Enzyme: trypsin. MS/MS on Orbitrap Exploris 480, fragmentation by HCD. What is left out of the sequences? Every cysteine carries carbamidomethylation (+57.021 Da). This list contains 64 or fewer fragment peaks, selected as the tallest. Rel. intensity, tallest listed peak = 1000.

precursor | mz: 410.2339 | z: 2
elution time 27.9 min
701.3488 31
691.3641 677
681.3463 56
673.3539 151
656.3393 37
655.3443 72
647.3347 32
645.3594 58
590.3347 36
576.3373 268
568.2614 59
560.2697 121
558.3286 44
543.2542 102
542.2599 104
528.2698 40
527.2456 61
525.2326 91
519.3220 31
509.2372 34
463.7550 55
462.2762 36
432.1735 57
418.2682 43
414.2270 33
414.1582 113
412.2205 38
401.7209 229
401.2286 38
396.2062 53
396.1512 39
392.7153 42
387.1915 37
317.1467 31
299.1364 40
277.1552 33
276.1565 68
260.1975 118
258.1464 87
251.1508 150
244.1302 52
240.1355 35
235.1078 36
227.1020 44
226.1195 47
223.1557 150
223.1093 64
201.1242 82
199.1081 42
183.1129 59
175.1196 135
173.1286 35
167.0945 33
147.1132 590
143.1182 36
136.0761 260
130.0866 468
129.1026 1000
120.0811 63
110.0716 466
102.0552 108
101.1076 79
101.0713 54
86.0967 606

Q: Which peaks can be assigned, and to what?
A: 147.1132 [y1 +K]; 260.1975 [y2 +I]; 418.2682 [y4 +GT]; 576.3373 [y6 +GT]; 691.3641 [y7 +D]; 244.1302 [b2 +KD]; 560.2697 [b6]; 673.3539 [b7 +I]; 129.1026 [y1-H2O]; 130.0866 [y1-NH3]; 201.1242 [y4-NH3++]; 558.3286 [y6-H2O]; 226.1195 [b2-H2O]; 227.1020 [b2-NH3]; 542.2599 [b6-H2O]; 655.3443 [b7-H2O]; 101.1076 [a1]; 645.3594 [a7]; 401.2286 [prec-H2O++]; 401.7209 [prec-NH3++]; 317.1467 [int. GTGT]; 86.0967 [imm. L/I]

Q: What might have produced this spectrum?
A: KDGTGTIK
ID confidence: very strong, 99%

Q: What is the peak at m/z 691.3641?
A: Assignment for m/z 691.3641: y7, i.e. the last 7 residues (DGTGTIK), charge 1+.